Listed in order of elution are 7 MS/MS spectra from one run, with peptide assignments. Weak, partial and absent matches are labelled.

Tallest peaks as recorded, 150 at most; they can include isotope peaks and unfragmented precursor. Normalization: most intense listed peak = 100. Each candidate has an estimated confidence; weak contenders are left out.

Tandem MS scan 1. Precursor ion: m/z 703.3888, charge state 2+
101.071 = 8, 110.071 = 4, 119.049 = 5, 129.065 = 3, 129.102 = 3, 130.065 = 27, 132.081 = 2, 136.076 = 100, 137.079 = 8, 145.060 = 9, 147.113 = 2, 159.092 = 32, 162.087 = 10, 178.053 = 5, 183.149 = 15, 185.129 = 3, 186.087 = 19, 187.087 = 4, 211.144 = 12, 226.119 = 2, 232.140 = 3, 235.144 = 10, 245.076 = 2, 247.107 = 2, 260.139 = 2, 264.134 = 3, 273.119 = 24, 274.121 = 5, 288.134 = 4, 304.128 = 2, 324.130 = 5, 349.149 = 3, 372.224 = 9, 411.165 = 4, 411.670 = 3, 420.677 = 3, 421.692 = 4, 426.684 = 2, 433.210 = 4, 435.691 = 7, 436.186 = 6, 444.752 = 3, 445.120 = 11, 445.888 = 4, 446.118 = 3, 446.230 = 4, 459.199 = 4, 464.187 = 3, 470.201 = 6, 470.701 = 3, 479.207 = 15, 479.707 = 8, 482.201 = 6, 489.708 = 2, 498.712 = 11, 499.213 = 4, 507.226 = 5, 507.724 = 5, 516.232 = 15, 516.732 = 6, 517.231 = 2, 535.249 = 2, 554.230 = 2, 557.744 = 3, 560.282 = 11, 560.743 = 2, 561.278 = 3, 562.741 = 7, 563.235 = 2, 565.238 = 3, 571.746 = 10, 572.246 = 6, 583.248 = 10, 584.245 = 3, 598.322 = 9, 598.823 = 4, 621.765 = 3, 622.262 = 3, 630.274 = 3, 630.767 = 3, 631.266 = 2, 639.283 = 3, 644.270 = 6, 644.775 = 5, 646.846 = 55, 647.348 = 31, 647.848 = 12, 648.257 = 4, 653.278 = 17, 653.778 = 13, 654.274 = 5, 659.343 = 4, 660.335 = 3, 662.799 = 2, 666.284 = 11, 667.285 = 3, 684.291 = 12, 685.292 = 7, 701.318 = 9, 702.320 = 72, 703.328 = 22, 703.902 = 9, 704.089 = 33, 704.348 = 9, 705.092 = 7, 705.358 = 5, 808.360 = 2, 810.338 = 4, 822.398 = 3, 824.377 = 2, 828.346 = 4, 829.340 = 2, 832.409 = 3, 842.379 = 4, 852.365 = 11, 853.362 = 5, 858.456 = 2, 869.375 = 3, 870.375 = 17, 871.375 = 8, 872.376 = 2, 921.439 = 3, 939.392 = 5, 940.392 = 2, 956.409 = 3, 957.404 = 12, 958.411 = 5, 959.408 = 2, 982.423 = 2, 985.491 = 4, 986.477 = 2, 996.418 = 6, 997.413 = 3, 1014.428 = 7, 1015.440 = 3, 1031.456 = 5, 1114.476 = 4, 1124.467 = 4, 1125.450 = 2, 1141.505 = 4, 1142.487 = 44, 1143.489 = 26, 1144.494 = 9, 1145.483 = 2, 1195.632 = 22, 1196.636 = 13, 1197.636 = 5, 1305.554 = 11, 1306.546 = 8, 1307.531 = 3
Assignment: LPPLEQEVQPQK (prob. 90%)
Annotation: 101.071 [immonium Q] | 129.102 [y1-H2O] | 147.113 [y1] | 183.149 [a2] | 211.144 [b2] | 372.224 [y3] | 598.322 [y10²⁺] | 598.823 [y10²⁺ isotope] | 646.846 [y11²⁺] | 647.348 [y11²⁺ isotope] | 647.848 [y11²⁺ 2nd isotope] | 985.491 [y8] | 1195.632 [y10] | 1196.636 [y10 isotope] | 1197.636 [y10 2nd isotope]

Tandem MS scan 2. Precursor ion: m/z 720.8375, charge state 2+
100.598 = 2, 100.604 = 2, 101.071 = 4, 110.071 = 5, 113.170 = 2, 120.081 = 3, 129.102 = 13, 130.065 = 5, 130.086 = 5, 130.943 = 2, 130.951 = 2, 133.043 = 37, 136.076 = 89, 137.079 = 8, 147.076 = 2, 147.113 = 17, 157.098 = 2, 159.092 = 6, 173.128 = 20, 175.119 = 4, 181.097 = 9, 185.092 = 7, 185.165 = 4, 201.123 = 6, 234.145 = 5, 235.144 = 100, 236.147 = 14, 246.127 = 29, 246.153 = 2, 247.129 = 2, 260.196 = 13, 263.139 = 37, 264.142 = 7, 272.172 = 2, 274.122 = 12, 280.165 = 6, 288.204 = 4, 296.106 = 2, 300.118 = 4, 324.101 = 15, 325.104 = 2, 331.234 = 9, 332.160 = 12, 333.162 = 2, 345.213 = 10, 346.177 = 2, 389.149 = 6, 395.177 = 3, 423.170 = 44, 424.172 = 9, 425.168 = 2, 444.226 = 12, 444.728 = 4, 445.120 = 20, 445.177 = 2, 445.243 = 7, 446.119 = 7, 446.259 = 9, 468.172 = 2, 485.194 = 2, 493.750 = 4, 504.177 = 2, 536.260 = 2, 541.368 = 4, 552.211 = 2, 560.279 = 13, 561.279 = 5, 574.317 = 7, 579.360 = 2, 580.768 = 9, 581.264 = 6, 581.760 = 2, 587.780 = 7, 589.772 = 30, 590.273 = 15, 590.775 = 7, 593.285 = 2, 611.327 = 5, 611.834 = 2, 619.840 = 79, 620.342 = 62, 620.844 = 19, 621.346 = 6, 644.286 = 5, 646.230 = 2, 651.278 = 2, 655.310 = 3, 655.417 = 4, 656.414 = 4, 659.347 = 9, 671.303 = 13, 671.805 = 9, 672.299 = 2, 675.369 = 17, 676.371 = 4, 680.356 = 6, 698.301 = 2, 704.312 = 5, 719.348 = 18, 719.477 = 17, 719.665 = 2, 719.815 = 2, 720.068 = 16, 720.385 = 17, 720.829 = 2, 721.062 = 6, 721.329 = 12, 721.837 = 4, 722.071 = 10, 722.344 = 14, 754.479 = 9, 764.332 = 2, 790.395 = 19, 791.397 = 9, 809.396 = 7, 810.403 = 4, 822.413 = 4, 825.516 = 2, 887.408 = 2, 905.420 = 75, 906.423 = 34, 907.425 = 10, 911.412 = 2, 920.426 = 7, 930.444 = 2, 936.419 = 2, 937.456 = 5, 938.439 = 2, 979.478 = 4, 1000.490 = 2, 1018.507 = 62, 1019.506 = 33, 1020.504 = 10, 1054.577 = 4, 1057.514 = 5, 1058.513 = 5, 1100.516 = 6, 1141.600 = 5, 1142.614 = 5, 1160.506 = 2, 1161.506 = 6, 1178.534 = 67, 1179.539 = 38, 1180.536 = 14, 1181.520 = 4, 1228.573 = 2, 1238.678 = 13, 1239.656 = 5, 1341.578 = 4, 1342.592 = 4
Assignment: VYC[+57.0215]LDDTQDALK (prob. 99%)
Annotation: 101.071 [immonium Q] | 129.102 [y1-H2O] | 130.086 [y1-NH3] | 133.043 [immonium C(cam)] | 136.076 [immonium Y] | 137.079 [immonium Y isotope] | 147.113 [y1] | 235.144 [a2] | 236.147 [a2 isotope] | 246.127 [int C[+57.0215]L-CO] | 247.129 [int C[+57.0215]L-CO isotope] | 260.196 [y2] | 263.139 [b2] | 264.142 [b2 isotope] | 274.122 [int C[+57.0215]L] | 296.106 [int YC[+57.0215]-CO] | 324.101 [int YC[+57.0215]] | 325.104 [int YC[+57.0215] isotope] | 331.234 [y3] | 389.149 [int C[+57.0215]LD] | 395.177 [a3] | 423.170 [b3] | 424.172 [b3 isotope] | 446.259 [y4] | 504.177 [int C[+57.0215]LDD] | 552.211 [int YC[+57.0215]LD] | 574.317 [y5] | 580.768 [y10-H2O²⁺] | 589.772 [y10²⁺] | 590.273 [y10²⁺ isotope] | 590.775 [y10²⁺ 2nd isotope] | 651.278 [b5] | 671.303 [y11²⁺] | 671.805 [y11²⁺ isotope] | 675.369 [y6] | 676.371 [y6 isotope] | 790.395 [y7] | 791.397 [y7 isotope] | 887.408 [y8-H2O] | 905.420 [y8] | 906.423 [y8 isotope] | 907.425 [y8 2nd isotope] | 1000.490 [y9-H2O] | 1018.507 [y9] | 1019.506 [y9 isotope] | 1020.504 [y9 2nd isotope] | 1161.506 [y10-NH3] | 1178.534 [y10] | 1179.539 [y10 isotope] | 1180.536 [y10 2nd isotope]
Probably co-isolated: TVPSDNAVNPAILK, charge 2, m/z 719.90; its peaks: 201.123 [b2] | 541.368 [y5] | 655.417 [y6] | 754.479 [y7] | 825.516 [y8] | 1238.678 [y12]

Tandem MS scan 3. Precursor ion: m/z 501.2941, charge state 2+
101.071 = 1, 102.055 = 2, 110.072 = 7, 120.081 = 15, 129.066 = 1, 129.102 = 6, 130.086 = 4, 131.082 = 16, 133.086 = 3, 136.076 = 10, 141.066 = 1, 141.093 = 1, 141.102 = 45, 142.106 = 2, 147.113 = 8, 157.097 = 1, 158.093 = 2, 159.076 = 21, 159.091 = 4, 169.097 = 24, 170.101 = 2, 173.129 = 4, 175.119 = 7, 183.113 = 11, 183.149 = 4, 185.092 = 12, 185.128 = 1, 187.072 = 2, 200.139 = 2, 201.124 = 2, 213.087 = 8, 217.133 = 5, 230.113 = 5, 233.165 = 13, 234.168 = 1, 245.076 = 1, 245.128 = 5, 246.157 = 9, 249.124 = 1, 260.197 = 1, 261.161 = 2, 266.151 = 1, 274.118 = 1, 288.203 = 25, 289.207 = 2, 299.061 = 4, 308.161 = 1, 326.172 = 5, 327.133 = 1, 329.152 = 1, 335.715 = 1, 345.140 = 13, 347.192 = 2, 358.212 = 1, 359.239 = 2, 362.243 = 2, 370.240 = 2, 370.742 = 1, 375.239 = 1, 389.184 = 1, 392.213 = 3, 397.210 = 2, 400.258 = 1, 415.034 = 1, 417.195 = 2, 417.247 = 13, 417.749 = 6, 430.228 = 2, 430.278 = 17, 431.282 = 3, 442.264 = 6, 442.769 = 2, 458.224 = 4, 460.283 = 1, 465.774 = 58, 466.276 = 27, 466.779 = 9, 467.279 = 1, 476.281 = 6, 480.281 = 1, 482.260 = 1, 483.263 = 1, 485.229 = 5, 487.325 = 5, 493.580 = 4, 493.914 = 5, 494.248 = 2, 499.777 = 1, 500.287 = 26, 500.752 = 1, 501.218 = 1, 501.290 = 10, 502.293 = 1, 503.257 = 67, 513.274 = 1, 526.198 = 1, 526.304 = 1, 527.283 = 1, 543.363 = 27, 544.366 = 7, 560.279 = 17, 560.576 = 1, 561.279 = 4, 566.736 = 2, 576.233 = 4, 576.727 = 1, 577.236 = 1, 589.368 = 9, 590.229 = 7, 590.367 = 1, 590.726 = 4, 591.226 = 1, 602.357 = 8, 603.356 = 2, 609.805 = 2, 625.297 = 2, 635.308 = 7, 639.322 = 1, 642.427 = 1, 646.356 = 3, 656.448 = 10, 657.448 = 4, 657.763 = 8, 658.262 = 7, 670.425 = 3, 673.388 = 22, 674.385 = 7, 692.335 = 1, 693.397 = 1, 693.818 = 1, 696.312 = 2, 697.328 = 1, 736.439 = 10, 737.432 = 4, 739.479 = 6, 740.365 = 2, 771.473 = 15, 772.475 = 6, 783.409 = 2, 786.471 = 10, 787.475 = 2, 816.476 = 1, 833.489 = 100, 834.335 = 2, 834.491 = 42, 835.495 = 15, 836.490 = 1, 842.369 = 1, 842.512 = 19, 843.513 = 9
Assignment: APPFLTLSR (prob. 90%)
Annotation: 120.081 [immonium F] | 141.102 [a2] | 142.106 [a2 isotope] | 158.093 [y1-NH3] | 169.097 [b2] | 170.101 [b2 isotope] | 175.119 [y1] | 245.128 [y2-NH3] | 266.151 [b3] | 358.212 [y3-NH3] | 375.239 [y3] | 417.247 [y7²⁺] | 417.749 [y7²⁺ isotope] | 465.774 [y8²⁺] | 466.276 [y8²⁺ isotope] | 466.779 [y8²⁺ 2nd isotope] | 467.279 [y8²⁺ 3rd isotope] | 476.281 [y4] | 501.290 [prec²⁺] | 526.304 [b5] | 589.368 [y5] | 590.367 [y5 isotope] | 736.439 [y6] | 833.489 [y7] | 834.491 [y7 isotope] | 835.495 [y7 2nd isotope]
Probably co-isolated: SAADIIALAR, charge 2, m/z 500.79; its peaks: 159.076 [b2] | 230.113 [b3] | 246.157 [y2] | 345.140 [b4] | 359.239 [y3] | 430.278 [y4] | 458.224 [b5] | 543.363 [y5] | 656.448 [y6] | 771.473 [y7] | 842.512 [y8]

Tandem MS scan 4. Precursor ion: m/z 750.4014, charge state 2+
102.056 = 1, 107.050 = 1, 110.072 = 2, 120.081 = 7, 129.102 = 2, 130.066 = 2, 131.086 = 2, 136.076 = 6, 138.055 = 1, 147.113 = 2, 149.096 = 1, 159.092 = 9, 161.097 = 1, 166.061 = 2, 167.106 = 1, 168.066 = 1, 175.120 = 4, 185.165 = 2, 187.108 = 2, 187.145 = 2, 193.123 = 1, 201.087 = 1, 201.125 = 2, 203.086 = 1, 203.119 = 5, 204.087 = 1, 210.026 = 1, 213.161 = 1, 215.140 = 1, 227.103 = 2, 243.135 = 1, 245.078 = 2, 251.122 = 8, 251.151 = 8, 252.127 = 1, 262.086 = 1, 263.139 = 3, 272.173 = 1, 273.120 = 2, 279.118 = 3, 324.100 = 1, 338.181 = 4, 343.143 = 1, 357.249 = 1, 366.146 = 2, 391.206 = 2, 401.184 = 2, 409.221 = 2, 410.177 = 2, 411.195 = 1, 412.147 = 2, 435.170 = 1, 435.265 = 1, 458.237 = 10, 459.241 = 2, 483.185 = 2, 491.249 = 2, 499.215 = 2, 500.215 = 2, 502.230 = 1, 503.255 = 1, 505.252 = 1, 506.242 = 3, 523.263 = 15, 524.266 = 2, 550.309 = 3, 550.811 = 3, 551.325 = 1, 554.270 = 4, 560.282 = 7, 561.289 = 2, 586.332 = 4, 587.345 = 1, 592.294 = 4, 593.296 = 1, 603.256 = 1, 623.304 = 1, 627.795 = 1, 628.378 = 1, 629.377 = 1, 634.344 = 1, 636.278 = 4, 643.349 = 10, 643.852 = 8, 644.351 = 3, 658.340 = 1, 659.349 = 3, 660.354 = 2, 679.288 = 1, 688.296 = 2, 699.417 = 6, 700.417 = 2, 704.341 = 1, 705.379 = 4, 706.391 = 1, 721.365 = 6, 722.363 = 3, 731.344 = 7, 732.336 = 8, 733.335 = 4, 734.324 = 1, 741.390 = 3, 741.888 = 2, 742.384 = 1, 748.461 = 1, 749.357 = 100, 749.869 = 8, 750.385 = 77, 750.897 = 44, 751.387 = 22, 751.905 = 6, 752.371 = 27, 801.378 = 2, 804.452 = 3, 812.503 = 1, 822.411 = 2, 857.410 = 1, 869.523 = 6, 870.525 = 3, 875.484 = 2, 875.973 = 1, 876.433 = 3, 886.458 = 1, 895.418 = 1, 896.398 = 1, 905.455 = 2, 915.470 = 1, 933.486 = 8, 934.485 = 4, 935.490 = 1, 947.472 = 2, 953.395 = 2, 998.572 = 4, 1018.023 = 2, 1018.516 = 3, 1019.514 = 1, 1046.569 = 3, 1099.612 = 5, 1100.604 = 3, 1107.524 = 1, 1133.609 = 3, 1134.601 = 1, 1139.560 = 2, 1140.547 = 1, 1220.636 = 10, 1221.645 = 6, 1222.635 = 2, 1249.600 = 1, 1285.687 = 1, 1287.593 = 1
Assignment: DVWTEGILKPADR (prob. 90%)
Annotation: 102.056 [immonium E] | 159.092 [immonium W] | 175.120 [y1] | 187.108 [a2] | 273.120 [y2-NH3] | 401.184 [b3] | 435.265 [y8²⁺] | 458.237 [y4] | 459.241 [y4 isotope] | 502.230 [b4] | 550.309 [y10²⁺] | 550.811 [y10²⁺ isotope] | 586.332 [y5] | 634.344 [y11-H2O²⁺] | 643.349 [y11²⁺] | 643.852 [y11²⁺ isotope] | 644.351 [y11²⁺ 2nd isotope] | 688.296 [b6] | 699.417 [y6] | 700.417 [y6 isotope] | 741.390 [prec-H2O²⁺] | 741.888 [prec-H2O²⁺ isotope] | 742.384 [prec-H2O²⁺ 2nd isotope] | 801.378 [b7] | 812.503 [y7] | 869.523 [y8] | 870.525 [y8 isotope] | 998.572 [y9] | 1099.612 [y10] | 1285.687 [y11]
Probably co-isolated: FMSSIEVITSQEK, charge 2, m/z 749.88; its peaks: 147.113 [y1] | 279.118 [b2] | 491.249 [y4] | 592.294 [y5] | 705.379 [y6] | 804.452 [y7] | 933.486 [y8] | 1046.569 [y9] | 1133.609 [y10] | 1220.636 [y11]

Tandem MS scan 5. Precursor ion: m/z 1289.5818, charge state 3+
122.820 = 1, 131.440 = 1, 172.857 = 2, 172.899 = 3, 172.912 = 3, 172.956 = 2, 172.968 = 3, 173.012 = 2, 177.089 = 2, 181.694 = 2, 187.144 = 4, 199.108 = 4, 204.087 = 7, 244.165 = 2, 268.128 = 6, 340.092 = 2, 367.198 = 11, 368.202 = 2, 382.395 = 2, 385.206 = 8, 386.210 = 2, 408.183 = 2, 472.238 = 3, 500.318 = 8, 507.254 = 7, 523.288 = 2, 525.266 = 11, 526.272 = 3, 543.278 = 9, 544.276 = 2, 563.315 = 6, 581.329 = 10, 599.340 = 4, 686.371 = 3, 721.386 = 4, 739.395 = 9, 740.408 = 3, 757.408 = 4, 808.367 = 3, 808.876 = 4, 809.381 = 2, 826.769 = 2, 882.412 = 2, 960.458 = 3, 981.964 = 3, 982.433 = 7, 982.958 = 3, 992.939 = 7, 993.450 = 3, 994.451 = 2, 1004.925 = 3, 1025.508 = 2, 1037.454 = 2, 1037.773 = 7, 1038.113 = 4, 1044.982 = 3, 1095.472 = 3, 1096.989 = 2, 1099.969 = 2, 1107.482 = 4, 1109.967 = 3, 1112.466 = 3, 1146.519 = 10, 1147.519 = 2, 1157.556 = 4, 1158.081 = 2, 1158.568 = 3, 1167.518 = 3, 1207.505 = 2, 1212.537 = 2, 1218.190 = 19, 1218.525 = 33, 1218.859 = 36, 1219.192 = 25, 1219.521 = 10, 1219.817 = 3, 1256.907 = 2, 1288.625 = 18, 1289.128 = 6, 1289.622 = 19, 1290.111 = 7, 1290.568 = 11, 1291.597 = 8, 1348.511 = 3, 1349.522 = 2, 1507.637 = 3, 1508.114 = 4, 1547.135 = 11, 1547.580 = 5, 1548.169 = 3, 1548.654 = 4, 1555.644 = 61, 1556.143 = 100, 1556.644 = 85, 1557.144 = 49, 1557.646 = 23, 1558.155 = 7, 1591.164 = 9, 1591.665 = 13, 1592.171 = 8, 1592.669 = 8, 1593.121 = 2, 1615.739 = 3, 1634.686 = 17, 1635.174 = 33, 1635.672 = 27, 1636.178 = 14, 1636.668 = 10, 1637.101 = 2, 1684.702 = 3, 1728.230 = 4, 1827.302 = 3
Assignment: TLPTSVSAPPSAEDESAFSDDFPSGLDGESEEDGAKPK (prob. 60%)
Annotation: 187.144 [a2] | 199.108 [int PT] | 244.165 [y2] | 385.206 [int PTSV] | 386.210 [int PTSV isotope] | 472.238 [int PTSVS] | 500.318 [y5] | 543.278 [int PTSVSA] | 544.276 [int PTSVSA isotope] | 581.329 [b6-H2O] | 599.340 [b6] | 686.371 [b7] | 739.395 [b8-H2O] | 757.408 [b8] | 808.367 [y16²⁺] | 808.876 [y16²⁺ isotope] | 809.381 [y16²⁺ 2nd isotope] | 960.458 [y9] | 1146.519 [y11] | 1147.519 [y11 isotope] | 1218.190 [y36³⁺] | 1218.525 [y36³⁺ isotope] | 1218.859 [y36³⁺ 2nd isotope] | 1219.192 [y36³⁺ 3rd isotope] | 1547.135 [y30-NH3²⁺] | 1555.644 [y30²⁺] | 1556.143 [y30²⁺ isotope] | 1556.644 [y30²⁺ 2nd isotope] | 1557.144 [y30²⁺ 3rd isotope] | 1591.164 [y31²⁺] | 1591.665 [y31²⁺ isotope] | 1592.171 [y31²⁺ 2nd isotope] | 1592.669 [y31²⁺ 3rd isotope] | 1615.739 [y16] | 1634.686 [y32²⁺] | 1635.174 [y32²⁺ isotope] | 1635.672 [y32²⁺ 2nd isotope] | 1636.178 [y32²⁺ 3rd isotope]

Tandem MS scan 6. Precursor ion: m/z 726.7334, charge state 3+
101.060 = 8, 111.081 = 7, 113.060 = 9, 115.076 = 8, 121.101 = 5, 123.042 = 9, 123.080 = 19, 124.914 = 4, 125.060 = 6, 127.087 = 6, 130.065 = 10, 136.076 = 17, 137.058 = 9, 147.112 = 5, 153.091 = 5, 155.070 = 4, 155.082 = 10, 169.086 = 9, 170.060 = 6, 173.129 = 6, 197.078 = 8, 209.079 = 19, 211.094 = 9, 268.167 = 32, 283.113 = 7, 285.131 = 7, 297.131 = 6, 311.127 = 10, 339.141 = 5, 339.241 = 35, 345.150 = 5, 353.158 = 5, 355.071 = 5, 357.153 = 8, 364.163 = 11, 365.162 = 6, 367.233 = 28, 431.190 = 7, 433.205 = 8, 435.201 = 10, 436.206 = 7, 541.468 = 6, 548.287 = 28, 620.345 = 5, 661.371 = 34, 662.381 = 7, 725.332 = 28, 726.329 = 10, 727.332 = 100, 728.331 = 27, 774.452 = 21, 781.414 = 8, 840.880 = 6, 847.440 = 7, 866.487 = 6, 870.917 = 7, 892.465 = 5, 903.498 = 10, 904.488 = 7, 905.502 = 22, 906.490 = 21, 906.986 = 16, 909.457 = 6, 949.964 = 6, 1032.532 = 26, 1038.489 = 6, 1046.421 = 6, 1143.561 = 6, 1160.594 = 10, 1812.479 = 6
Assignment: GPIVPEIQALQEEIIIAGC[+57.0215]K (prob. 99%)
Annotation: 127.087 [a2] | 147.112 [y1] | 155.082 [b2] | 268.167 [b3] | 339.241 [a4] | 364.163 [y3] | 367.233 [b4] | 435.201 [y4] | 548.287 [y5] | 661.371 [y6] | 774.452 [y7] | 903.498 [y8] | 905.502 [b9] | 906.490 [y16²⁺] | 906.986 [y16²⁺ isotope] | 1032.532 [y9] | 1143.561 [y10-NH3] | 1160.594 [y10]

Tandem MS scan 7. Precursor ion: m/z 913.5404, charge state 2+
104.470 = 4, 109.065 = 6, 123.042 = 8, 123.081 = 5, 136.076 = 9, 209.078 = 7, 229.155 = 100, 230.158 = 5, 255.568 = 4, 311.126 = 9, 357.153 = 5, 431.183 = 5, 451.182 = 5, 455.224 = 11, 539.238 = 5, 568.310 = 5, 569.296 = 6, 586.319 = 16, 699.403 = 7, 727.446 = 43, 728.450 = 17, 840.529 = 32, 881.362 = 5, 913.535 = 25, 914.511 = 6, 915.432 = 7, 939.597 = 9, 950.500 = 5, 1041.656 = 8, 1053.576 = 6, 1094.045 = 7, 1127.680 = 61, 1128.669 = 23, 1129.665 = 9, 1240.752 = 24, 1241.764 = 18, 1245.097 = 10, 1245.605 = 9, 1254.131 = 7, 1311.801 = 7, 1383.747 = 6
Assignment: LSLSNAISTVLPLTQLR (prob. 90%)
Annotation: 568.310 [b6-H2O] | 569.296 [b6-NH3] | 586.319 [b6] | 699.403 [b7] | 727.446 [y6] | 728.450 [y6 isotope] | 840.529 [y7] | 913.535 [prec²⁺] | 939.597 [y8] | 1127.680 [y10] | 1240.752 [y11] | 1241.764 [y11 isotope] | 1311.801 [y12]

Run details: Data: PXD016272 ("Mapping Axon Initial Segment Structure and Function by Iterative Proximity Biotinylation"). The sample was prepared from Rattus norvegicus. Sample conditions: strain: Sprague-Dawley; material: primary hippocampal neurons; extract: streptavidin pull-down of biotinylated proteins. Protease for the digest: trypsin. Peptide fragmentation: HCD.